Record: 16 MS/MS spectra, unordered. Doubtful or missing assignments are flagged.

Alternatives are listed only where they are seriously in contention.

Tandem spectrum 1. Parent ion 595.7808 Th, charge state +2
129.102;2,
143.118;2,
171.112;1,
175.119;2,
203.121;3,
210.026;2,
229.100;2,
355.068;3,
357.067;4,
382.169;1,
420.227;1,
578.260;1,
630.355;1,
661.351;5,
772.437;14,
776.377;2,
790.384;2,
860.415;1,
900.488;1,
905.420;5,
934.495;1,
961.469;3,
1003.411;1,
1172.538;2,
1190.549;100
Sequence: GLDEDRGSWR (very likely, 90%)
Precursor mass error: -0.5 ppm
Share of listed intensity explained: 73%
Protein match: Eukaryotic translation initiation factor 3 subunit A (EIF3A, Q14152)
Taxon: Homo sapiens
Neutral mass: 1189.547 Da
Stretches of unproven order: G1-L2, R6-W9
Assignments: 143.118: a2; 171.112: b2; 175.119: y1; 661.351: y5; 776.377: y6; 905.420: y7; 1003.411: y8-NH3; 1190.549: precursor

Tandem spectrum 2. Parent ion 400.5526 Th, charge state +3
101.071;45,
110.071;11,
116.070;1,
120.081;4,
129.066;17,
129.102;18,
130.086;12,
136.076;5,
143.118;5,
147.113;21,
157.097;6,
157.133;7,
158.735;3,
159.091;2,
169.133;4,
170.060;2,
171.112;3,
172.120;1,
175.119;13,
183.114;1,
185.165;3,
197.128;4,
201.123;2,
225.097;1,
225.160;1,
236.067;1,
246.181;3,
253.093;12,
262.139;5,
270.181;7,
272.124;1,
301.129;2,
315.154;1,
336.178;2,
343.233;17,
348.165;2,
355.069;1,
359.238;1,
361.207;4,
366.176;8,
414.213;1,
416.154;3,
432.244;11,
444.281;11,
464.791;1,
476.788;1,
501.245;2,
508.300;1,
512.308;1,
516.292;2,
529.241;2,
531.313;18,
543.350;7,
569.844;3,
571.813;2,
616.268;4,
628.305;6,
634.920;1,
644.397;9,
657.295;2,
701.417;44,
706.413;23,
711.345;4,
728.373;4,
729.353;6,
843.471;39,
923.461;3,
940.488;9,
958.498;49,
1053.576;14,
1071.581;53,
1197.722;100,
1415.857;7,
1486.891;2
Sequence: GAIDHYVTPVK (near certain, 99%)
Precursor mass error: +1.1 ppm
Share of listed intensity explained: 57%
Protein match: Large ribosomal subunit protein uL16m (MRPL16, Q9NX20)
Taxon: Homo sapiens
Neutral mass: 1198.636 Da
Stretches of unproven order: none
Assignments: 101.071: a2; 110.071: imm H; 129.066: b2; 129.102: y1-H2O; 130.086: y1-NH3; 136.076: imm Y; 147.113: y1; 169.133: int. PV-CO; 172.120: y3^2; 183.114: int. VT-H2O; 197.128: int. PV; 201.123: int. VT; 225.097: int. DH-CO; 246.181: y2; 253.093: int. DH; 301.129: int. HY; 343.233: y3; 366.176: int. IDH; 416.154: int. DHY; 444.281: y4; 501.245: int. HYVT; 529.241: int. IDHY; 543.350: y5; 571.813: y10^2; 657.295: b6; 706.413: y6; 843.471: y7; 940.488: y8-H2O; 958.498: y8; 1053.576: y9-H2O; 1071.581: y9

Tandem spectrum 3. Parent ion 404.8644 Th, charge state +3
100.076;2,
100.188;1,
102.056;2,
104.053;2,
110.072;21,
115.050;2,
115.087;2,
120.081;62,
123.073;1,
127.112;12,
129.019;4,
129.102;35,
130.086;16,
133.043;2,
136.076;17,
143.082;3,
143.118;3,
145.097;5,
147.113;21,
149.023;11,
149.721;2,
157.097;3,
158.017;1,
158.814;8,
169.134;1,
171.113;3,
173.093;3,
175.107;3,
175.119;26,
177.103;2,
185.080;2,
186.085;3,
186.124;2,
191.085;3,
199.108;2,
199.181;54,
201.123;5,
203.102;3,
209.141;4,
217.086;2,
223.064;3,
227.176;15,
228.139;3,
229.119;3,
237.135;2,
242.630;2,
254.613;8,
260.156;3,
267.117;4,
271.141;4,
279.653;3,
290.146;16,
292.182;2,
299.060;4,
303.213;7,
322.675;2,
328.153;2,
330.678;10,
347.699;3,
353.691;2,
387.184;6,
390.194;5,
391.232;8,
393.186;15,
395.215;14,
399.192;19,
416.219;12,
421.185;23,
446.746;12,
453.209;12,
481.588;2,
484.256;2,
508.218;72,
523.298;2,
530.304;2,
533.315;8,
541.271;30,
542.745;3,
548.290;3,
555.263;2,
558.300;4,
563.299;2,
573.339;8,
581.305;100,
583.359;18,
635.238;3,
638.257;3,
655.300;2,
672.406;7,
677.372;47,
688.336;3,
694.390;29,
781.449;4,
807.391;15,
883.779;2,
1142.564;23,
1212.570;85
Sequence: KRSEGFSMDR (near certain, 99%)
Precursor mass error: -0.3 ppm
Share of listed intensity explained: 35%
Protein match: Hepatoma-derived growth factor-related protein 2 (HDGFL2, Q7Z4V5)
Taxon: Homo sapiens
Neutral mass: 1211.571 Da
Stretches of unproven order: R2-G5
Assignments: 102.056: imm E; 104.053: imm M; 120.081: imm F; 175.119: y1; 242.630: b4-NH3^2; 254.613: y4^2; 271.141: b5-NH3^2; 279.653: b5^2; 290.146: y2; 399.192: precursor-NH3^3; 421.185: y3; 484.256: b4-NH3; 508.218: y4; 530.304: a5; 541.271: b5-NH3; 542.745: y9^2; 558.300: b5; 638.257: y5-NH3; 688.336: b6-NH3; 1212.570: precursor

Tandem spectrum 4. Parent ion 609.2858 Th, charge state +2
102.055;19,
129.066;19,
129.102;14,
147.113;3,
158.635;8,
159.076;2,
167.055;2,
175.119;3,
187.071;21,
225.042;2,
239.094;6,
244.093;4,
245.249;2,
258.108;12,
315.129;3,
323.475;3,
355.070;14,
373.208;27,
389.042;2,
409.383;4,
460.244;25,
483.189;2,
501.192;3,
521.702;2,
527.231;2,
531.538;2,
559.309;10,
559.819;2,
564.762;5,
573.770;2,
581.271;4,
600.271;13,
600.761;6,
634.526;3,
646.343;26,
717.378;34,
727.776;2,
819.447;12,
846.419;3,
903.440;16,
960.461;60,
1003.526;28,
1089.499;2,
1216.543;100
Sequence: QETGDEPKGEK (likely, 80%); QEGTDEPKGEK (long shot, 10%)
Neutral mass: 1216.557 Da
Assignments for the first candidate: 102.055: imm E; 129.102: y1-H2O; 147.113: y1; 258.108: b2; 527.231: b10-H2O^2; 600.271: precursor-H2O^2; 600.761: precursor-NH3^2; 960.461: y9; 1089.499: y10

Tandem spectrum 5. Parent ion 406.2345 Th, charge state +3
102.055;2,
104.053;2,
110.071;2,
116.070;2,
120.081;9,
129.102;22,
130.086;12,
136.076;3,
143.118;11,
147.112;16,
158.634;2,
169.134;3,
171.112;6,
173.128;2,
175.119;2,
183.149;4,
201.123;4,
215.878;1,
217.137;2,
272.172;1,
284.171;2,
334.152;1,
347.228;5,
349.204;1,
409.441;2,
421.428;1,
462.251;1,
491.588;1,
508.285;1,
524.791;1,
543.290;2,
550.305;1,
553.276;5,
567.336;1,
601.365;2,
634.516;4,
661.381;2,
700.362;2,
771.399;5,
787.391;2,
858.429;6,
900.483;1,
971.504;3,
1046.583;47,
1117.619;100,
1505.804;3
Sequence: VALRSDLDSLK (near certain, 99%)
Precursor mass error: -0.5 ppm
Share of listed intensity explained: 73%
Protein match: Triokinase/FMN cyclase (TKFC, Q3LXA3)
Taxon: Homo sapiens
Neutral mass: 1215.682 Da
Stretches of unproven order: L3-L7, S9-L10
Assignments: 129.102: y1-H2O; 130.086: y1-NH3; 143.118: a2; 147.112: y1; 171.112: b2; 173.128: int. SL-CO; 201.123: int. SL; 347.228: y3; 462.251: y4; 550.305: y10-H2O^2; 1046.583: y9; 1117.619: y10

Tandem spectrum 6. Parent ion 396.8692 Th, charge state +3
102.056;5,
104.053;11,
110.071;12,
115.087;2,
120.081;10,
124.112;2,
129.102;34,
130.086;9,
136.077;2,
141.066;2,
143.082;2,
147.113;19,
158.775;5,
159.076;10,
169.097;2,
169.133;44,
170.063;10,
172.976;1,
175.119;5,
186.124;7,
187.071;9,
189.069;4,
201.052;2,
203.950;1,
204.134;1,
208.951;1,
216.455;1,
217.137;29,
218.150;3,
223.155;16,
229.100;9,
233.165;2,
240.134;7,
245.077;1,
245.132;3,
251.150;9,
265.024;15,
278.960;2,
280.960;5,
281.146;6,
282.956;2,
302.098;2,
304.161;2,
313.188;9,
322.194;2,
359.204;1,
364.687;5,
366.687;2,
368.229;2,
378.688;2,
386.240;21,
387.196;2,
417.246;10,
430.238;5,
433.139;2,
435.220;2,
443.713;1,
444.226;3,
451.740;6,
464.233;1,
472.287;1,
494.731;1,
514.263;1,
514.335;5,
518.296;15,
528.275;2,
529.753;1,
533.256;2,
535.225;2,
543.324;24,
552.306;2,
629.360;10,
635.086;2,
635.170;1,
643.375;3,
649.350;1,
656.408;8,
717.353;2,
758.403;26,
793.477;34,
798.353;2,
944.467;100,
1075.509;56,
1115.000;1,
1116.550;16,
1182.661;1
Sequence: LMGEDEKPAAK (near certain, 99%)
Precursor mass error: +0.1 ppm
Share of listed intensity explained: 53%
Protein match: Prefoldin subunit 2 (PFDN2, Q9UHV9)
Taxon: Homo sapiens
Neutral mass: 1187.586 Da
Stretches of unproven order: P8-A9
Assignments: 102.056: imm E; 104.053: imm M; 115.087: int. AA-CO; 129.102: y1-H2O; 130.086: y1-NH3; 143.082: int. AA; 147.113: y1; 159.076: int. GE-CO; 169.097: int. PA; 187.071: int. GE; 189.069: int. MG; 217.137: a2; 218.150: y2; 240.134: int. PAA; 245.077: int. ED; 245.132: b2; 302.098: int. GED; 313.188: y6-H2O^2; 322.194: y6^2; 368.229: y4-H2O; 386.240: y4; 433.139: int. MGED; 435.220: y8-H2O^2; 444.226: y8^2; 514.335: y5; 643.375: y6; 758.403: y7; 944.467: y9; 1075.509: y10

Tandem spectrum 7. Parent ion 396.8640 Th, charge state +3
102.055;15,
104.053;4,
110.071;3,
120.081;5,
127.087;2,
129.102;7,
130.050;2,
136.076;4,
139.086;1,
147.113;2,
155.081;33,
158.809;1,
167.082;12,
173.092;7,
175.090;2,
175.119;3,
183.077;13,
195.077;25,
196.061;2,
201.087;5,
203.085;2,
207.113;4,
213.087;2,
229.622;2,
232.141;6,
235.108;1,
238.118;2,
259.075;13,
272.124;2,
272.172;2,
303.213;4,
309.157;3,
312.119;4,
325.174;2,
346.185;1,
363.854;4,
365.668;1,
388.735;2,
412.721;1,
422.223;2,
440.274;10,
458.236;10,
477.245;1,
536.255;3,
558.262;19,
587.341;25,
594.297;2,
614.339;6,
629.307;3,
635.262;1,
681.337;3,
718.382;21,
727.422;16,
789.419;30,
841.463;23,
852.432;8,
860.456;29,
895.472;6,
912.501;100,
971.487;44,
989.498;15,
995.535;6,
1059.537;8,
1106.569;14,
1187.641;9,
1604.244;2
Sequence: EM(+15.99)ANLRPEGR (near certain, 99%)
Precursor mass error: -1.3 ppm
Share of listed intensity explained: 36%
Protein match: Rab3 GTPase-activating protein catalytic subunit (RAB3GAP1, Q15042)
Taxon: Homo sapiens
Neutral mass: 1187.570 Da
Stretches of unproven order: P7-E8
Assignments: 102.055: a1; 104.053: imm M; 175.119: y1; 213.087: b2-CH4SO; 229.622: y4^2; 232.141: y2; 259.075: b2-H2O; 412.721: y7-NH3^2; 458.236: y4; 614.339: y5; 727.422: y6; 841.463: y7; 895.472: y8-NH3; 912.501: y8; 995.535: y9-CH4SO; 1059.537: y9

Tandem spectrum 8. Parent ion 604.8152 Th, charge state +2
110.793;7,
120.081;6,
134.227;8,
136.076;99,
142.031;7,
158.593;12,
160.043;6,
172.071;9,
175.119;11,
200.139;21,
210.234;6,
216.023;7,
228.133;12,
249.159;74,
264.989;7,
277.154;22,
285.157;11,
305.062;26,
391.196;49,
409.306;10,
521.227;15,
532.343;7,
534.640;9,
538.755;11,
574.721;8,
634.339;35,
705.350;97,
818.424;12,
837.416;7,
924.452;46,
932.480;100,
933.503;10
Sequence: YLNIALWC(+57.02)R (near certain, 99%)
Precursor mass error: -1.1 ppm
Share of listed intensity explained: 67%
Protein match: PDZ domain-containing protein 8 (PDZD8, Q8NEN9)
Taxon: Homo sapiens
Neutral mass: 1207.616 Da
Stretches of unproven order: Y1-L2, A5-L6, W7-C8
Assignments: 136.076: imm Y; 175.119: y1; 200.139: int. LN-CO; 228.133: int. LN; 249.159: a2; 277.154: b2; 391.196: b3; 521.227: y3; 705.350: y5; 818.424: y6; 932.480: y7

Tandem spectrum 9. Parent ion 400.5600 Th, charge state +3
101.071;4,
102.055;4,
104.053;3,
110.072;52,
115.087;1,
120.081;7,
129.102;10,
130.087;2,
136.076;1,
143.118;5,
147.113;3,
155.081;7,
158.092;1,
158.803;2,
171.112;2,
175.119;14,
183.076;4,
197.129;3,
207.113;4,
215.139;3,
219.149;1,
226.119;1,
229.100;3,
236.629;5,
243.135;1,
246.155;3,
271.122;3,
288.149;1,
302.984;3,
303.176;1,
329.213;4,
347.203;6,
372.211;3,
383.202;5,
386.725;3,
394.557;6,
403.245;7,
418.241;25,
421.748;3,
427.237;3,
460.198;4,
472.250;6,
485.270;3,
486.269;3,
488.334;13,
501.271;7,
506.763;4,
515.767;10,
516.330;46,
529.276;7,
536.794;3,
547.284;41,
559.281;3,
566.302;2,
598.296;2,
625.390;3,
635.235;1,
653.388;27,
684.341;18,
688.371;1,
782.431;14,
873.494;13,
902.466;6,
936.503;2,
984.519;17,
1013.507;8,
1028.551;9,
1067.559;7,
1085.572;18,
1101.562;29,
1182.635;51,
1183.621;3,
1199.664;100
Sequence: RVFLHEATAR (near certain, 99%)
Precursor mass error: +0.9 ppm
Share of listed intensity explained: 57%
Protein match: Sterol regulatory element-binding protein 1 (SREBF1, P36956)
Taxon: Homo sapiens
Neutral mass: 1198.658 Da
Stretches of unproven order: R1-F3
Assignments: 102.055: imm E; 110.072: imm H; 120.081: b2-NH3^2; 158.092: y1-NH3; 175.119: y1; 246.155: y2; 347.203: y3; 383.202: b6-NH3^2; 394.557: precursor-H2O^3; 403.245: b3; 418.241: y4; 427.237: b7^2; 488.334: a4; 516.330: b4; 529.276: y5-H2O; 547.284: y5; 625.390: a5; 653.388: b5; 684.341: y6; 782.431: b6; 936.503: b8-H2O; 1199.664: precursor

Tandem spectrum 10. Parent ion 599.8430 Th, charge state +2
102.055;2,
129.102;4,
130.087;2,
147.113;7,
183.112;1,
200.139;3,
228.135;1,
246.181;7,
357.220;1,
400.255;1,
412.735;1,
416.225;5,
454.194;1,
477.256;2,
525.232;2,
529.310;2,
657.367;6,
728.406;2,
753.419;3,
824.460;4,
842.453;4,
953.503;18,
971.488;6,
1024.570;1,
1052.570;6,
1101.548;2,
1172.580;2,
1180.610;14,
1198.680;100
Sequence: LSRPEAVAEVK (near certain, 99%)
Precursor mass error: -0.2 ppm
Share of listed intensity explained: 77%
Protein match: Protrudin (ZFYVE27, Q5T4F4)
Taxon: Homo sapiens
Neutral mass: 1197.671 Da
Stretches of unproven order: L1-R3, P4-V7
Assignments: 102.055: imm E; 129.102: y1-H2O; 130.087: y1-NH3; 147.113: y1; 183.112: b2-H2O; 246.181: y2; 357.220: b3; 412.735: b8^2; 477.256: b9^2; 753.419: b7; 824.460: b8; 842.453: y8; 953.503: b9; 1024.570: a10; 1052.570: b10; 1198.680: precursor

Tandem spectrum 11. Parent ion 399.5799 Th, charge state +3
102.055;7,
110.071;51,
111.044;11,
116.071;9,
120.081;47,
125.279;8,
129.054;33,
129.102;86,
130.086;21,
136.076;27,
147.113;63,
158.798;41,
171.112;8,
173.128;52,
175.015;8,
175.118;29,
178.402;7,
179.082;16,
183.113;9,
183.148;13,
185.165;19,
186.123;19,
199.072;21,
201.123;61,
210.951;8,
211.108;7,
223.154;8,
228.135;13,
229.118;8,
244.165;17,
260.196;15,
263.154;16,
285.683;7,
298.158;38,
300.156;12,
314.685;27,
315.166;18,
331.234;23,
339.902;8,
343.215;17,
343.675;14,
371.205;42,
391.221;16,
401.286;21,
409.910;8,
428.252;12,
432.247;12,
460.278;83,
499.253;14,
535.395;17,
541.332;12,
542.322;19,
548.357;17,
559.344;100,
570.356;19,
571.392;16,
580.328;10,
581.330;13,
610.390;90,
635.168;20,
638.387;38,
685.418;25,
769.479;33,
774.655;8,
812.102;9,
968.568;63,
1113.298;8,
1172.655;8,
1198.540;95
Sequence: LGKEPLVEALK (near certain, 99%)
Precursor mass error: +0.2 ppm
Share of listed intensity explained: 37%
Protein match: Testis-expressed protein 2 (TEX2, Q8IWB9)
Taxon: Homo sapiens
Neutral mass: 1195.718 Da
Stretches of unproven order: K3-E4
Assignments: 102.055: imm E; 129.102: y1-H2O; 130.086: y1-NH3; 147.113: y1; 171.112: b2; 260.196: y2; 263.154: b5^2; 300.156: int. VEA; 315.166: int. GKE; 331.234: y3; 428.252: b4; 460.278: y4; 541.332: y5-H2O; 542.322: y10^2; 559.344: y5; 610.390: a6; 638.387: b6; 769.479: y7

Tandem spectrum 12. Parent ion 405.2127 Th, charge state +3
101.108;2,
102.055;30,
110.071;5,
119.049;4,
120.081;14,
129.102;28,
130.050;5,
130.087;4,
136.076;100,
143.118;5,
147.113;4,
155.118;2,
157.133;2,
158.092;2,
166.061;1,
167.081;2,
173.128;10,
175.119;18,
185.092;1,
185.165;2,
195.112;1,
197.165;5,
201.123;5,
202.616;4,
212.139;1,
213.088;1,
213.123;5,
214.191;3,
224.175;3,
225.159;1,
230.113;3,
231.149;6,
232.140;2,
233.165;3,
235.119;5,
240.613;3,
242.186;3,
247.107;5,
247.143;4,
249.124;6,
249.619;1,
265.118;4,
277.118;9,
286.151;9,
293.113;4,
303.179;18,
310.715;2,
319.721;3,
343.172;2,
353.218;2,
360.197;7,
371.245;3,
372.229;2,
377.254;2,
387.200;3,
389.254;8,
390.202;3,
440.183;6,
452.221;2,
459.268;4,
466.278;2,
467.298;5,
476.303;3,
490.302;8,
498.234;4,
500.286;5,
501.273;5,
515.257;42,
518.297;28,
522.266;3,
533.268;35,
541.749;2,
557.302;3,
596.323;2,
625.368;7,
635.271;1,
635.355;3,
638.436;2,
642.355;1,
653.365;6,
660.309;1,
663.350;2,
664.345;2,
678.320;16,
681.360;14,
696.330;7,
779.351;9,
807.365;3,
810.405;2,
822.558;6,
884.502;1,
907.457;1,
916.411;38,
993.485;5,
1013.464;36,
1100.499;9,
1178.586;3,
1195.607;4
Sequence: KIFEYETQR (near certain, 99%)
Precursor mass error: +2.0 ppm
Share of listed intensity explained: 59%
Protein match: Emerin (EMD, P50402)
Taxon: Homo sapiens
Neutral mass: 1212.616 Da
Stretches of unproven order: K1-I2
Assignments: 101.108: a1; 102.055: imm E; 120.081: imm F; 136.076: imm Y; 158.092: y1-NH3; 175.119: y1; 202.616: y3^2; 214.191: a2; 224.175: b2-H2O; 225.159: b2-NH3; 230.113: int. TQ; 242.186: b2; 249.124: int. FE-CO; 265.118: int. EY-CO; 277.118: int. FE; 286.151: y2-NH3; 293.113: int. EY; 303.179: y2; 371.245: b3-H2O; 372.229: b3-NH3; 387.200: y3-NH3; 389.254: b3; 390.202: int. IFE; 440.183: int. FEY; 490.302: a4; 500.286: b4-H2O; 501.273: b4-NH3; 515.257: y4-H2O; 518.297: b4; 533.268: y4; 653.365: a5; 663.350: b5-H2O; 678.320: y5-H2O; 681.360: b5; 696.330: y5; 807.365: y6-H2O; 810.405: b6

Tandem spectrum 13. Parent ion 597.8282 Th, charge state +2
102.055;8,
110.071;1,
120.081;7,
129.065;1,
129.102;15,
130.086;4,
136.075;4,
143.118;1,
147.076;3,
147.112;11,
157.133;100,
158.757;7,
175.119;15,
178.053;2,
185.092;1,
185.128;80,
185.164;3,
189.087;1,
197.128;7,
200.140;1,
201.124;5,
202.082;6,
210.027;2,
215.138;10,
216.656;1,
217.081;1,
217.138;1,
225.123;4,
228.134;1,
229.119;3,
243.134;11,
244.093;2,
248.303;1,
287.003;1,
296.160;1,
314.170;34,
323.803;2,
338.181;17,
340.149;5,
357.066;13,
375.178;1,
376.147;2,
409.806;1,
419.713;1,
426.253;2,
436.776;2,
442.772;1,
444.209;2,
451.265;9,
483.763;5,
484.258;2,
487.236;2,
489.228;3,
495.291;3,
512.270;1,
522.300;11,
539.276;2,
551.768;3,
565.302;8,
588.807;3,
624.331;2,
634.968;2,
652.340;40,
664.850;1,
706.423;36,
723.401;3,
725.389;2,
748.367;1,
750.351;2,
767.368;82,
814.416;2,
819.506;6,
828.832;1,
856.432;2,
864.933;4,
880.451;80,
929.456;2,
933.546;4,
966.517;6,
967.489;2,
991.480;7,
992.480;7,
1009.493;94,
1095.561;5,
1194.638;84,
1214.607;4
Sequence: SSSNLALALYR (very likely, 90%)
Precursor mass error: +1.2 ppm
Share of listed intensity explained: 21%
Protein match: Carboxypeptidase D (CPD, O75976)
Taxon: Homo sapiens
Neutral mass: 1193.642 Da
Stretches of unproven order: A6-L7
Assignments: 136.075: imm Y; 147.076: a2; 175.119: y1; 244.093: b3-H2O; 338.181: y2; 376.147: b4; 451.265: y3; 489.228: b5; 522.300: y4; 706.423: y6; 819.506: y7; 933.546: y8; 1194.638: precursor

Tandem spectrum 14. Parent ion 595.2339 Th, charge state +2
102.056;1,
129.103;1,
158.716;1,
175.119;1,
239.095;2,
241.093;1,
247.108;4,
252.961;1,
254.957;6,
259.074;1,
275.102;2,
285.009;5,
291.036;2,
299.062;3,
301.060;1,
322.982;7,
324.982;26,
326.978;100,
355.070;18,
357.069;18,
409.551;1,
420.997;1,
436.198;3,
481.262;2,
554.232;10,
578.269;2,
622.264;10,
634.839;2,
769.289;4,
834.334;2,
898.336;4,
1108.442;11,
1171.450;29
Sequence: QYEM(+15.99)GEC(+57.02)TR (very likely, 90%)
Precursor mass error: -0.6 ppm
Share of listed intensity explained: 9%
Neutral mass: 1188.453 Da
Stretches of unproven order: Q1-Y2, G5-E6, C7-T8
Assignments: 102.056: imm E; 175.119: y1; 275.102: b2-NH3; 436.198: y3; 622.264: y5; 769.289: y6; 898.336: y7

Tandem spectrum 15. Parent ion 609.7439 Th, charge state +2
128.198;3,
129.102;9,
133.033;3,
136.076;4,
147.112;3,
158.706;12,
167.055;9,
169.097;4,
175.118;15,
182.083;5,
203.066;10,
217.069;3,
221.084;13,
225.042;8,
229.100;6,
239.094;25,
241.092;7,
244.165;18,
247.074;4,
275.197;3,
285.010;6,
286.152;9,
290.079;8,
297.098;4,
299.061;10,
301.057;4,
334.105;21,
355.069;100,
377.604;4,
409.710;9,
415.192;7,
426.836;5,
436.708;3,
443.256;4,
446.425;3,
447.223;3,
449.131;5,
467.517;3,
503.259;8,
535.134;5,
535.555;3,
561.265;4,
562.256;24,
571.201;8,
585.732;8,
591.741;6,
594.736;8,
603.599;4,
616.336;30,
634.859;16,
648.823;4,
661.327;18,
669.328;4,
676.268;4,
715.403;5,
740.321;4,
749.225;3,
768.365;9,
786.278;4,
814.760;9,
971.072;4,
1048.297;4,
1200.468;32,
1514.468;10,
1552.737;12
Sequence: not identified
Neutral mass: 1217.473 Da

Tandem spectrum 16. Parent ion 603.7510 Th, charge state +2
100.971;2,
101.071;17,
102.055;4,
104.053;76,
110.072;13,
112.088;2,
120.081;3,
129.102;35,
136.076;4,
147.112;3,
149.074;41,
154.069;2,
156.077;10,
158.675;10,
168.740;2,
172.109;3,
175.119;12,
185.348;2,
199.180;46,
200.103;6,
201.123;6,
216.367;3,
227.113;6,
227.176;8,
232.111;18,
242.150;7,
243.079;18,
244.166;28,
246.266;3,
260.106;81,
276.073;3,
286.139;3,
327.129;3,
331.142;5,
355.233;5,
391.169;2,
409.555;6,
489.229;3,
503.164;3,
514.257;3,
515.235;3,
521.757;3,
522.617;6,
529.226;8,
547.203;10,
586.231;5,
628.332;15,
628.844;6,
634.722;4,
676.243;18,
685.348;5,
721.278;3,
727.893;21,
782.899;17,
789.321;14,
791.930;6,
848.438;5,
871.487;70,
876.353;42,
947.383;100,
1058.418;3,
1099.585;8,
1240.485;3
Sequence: not identified
Neutral mass: 1205.487 Da

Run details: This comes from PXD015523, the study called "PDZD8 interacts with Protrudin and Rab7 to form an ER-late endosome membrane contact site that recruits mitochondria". organism=Homo sapiens. DSP-crosslinked HCT116 lysates; antibody pull-down on protein G magnetic beads, on-column trypsin digestion, C18 StageTips; 50 cm PepMap column, 140 min gradient, Q Exactive Plus, data-dependent top-10 HCD; MaxQuant/Andromeda peak lists. Experimental condition: strain: HCT116; material: cells; treatment: DSP crosslinking; extract: immunoprecipitation, on-bead tryptic digest. Cleaved with trypsin. Analysis was carried out on Q Exactive Plus. Fragment m/z values are singly charged equivalents where a charge could be assigned, and as recorded otherwise.